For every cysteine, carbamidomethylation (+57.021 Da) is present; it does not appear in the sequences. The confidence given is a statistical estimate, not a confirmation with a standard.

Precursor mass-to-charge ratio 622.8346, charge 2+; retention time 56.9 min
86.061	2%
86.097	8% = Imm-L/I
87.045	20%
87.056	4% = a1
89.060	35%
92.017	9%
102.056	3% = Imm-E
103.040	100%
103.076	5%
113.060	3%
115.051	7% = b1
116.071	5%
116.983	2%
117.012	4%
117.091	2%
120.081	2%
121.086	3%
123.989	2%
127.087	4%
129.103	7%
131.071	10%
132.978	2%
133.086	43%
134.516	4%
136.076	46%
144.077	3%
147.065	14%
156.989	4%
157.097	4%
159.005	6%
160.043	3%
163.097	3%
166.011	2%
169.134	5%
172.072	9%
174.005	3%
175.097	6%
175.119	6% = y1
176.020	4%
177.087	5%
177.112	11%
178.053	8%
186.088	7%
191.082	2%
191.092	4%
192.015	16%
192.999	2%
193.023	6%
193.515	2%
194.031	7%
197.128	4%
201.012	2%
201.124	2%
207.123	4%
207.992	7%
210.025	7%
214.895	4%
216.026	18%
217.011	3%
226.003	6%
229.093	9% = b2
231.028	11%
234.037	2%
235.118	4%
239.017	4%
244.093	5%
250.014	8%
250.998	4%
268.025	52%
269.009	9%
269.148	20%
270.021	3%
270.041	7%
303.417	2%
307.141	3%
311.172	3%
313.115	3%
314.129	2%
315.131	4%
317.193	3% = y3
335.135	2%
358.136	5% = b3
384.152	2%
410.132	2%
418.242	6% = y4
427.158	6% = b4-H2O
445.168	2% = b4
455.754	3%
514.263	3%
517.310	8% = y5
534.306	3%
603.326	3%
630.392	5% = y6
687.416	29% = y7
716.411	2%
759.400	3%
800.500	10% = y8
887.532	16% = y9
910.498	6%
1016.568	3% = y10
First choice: [Carbamyl]-ANESLGLVTAAR
Probability correct: 90%
Molecular formula: C51H89N17O19
Matched intensity: 16%
Bond coverage: 10 of 11
Species: Candidatus Nitrospira
Residues the ladder does not order: none

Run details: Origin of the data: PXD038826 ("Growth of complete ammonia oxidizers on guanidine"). Sample source (organism): Candidatus Nitrospira inopinata. Peptides were generated by digestion with trypsin. The spectra come from Q Exactive HF, and fragmentation was by HCD.